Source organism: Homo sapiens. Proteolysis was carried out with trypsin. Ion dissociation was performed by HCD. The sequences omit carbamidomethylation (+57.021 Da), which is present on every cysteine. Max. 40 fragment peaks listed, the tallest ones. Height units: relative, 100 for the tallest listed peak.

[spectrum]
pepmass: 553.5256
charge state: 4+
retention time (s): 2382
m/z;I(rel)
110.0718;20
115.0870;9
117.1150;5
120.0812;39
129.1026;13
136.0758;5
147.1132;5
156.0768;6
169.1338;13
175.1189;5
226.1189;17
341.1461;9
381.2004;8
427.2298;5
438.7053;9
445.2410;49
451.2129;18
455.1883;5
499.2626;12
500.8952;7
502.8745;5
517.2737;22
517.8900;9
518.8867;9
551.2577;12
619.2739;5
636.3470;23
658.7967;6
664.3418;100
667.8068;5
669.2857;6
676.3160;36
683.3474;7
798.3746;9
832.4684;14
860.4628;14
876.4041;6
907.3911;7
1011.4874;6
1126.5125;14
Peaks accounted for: 147.11 = y1, 445.24 = y5, 683.35 = y7, 798.37 = y8, 1011.49 = y10, 1126.51 = y11, 676.32 = y13^2+, 451.21 = y13^3+, 517.27 = b5, 664.34 = b6, 381.20 = b7^2+, 860.46 = b8, 129.10 = y1-H2O, 427.23 = y5-H2O, 619.27 = y12-NH3^2+, 667.81 = y13-NH3^2+, 499.26 = b5-H2O, 636.35 = a6, 832.47 = a8, 226.12 = internal PQ, 341.15 = internal PQD, 455.19 = internal PQDN, 669.29 = internal PQDNVD, 110.07 = immonium H, 120.08 = immonium F
Top candidate: RSVSSFPVPQDNVDTHPGSGK (prob. 99%)
Theoretical neutral mass: 2210.0716 Da; Matched intensity: 80%; From protein: Autophagy-related protein 16-1 (ATG16L1, Q676U5); Location: 286-306; Order taken from the database: R1-S5, P9-Q10, N12-V13, T15-H16, P17-G20